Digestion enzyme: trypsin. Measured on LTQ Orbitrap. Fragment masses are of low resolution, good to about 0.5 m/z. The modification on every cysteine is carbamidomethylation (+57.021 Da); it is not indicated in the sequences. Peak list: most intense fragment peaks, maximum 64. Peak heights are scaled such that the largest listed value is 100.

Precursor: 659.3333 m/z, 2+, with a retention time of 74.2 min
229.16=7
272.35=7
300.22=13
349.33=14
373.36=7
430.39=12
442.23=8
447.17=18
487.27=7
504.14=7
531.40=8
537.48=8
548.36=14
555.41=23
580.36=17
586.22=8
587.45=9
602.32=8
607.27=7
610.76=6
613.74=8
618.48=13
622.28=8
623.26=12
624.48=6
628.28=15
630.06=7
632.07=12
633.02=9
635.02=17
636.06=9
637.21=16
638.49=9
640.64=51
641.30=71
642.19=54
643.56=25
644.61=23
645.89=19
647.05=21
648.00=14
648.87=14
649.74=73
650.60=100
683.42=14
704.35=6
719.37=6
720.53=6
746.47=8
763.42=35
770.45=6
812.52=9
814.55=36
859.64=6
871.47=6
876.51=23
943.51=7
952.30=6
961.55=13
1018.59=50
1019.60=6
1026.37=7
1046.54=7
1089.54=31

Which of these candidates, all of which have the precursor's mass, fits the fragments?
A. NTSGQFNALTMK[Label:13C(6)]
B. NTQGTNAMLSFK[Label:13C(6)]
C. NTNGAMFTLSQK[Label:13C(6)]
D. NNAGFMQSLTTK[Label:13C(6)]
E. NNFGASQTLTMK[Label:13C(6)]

It is D, NNAGFMQSLTTK[Label:13C(6)]. Matched b and y ions: 3 for A, 4 for B, 2 for C, 12 for D and 6 for E.

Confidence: 95%
Ion assignments:
229.16 → b2
300.22 → b3
487.27 → b5-NH3
504.14 → b5
537.48 → y5-H2O
555.41 → y5
602.32 → y11++
607.27 → a6
650.60 → precursor-H2O++
683.42 → y6
763.42 → b7
814.55 → y7
943.51 → y8-H2O
961.55 → y8
1018.59 → y9
1019.60 → y9 M+1
1046.54 → b10-H2O
1089.54 → y10